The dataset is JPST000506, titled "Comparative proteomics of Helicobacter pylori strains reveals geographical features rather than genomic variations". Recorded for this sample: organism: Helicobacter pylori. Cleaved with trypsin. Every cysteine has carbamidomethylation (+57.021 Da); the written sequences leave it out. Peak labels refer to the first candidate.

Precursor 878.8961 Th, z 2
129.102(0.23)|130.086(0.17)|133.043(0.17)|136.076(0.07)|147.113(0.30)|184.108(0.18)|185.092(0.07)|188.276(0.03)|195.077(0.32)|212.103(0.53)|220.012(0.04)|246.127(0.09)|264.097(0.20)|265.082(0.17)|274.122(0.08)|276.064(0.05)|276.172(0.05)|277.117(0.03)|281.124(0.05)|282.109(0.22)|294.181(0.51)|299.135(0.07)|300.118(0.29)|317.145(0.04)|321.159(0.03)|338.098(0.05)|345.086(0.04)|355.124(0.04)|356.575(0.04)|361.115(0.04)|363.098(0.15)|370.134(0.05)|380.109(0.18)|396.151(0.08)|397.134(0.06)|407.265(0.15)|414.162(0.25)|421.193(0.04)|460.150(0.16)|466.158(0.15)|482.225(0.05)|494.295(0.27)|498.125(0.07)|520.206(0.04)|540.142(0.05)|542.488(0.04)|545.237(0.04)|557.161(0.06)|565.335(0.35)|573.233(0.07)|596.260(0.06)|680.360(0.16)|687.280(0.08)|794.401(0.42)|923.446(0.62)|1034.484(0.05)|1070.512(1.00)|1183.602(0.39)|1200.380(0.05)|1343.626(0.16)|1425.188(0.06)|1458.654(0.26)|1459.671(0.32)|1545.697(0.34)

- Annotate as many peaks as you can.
  y1-H2O 129.10
y1-NH3 130.09
imm(C(cam)) 133.04
y1 147.11
a2 184.11
int PS 185.09
b2-NH3 195.08
b2 212.10
int CL-CO 246.13
int CL 274.12
int DC 276.06
y2-H2O 276.17
int FE 277.12
b3-H2O 281.12
b3-NH3 282.11
y2 294.18
b3 299.14
int PSD 300.12
int SDC-H2O 345.09
int SDC 363.10
b4-H2O 396.15
b4-NH3 397.13
y3 407.27
b4 414.16
int CLF 421.19
int PSDC 460.15
y4 494.30
b5-NH3 557.16
y5 565.34
int PSDCL 573.23
y6 680.36
b6 687.28
y7 794.40
y8 923.45
y9 1070.51
y10 1183.60
y11 1343.63
y12 1458.65
y13 1545.70

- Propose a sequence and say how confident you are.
  NPSDCLFENDASLFK [99%]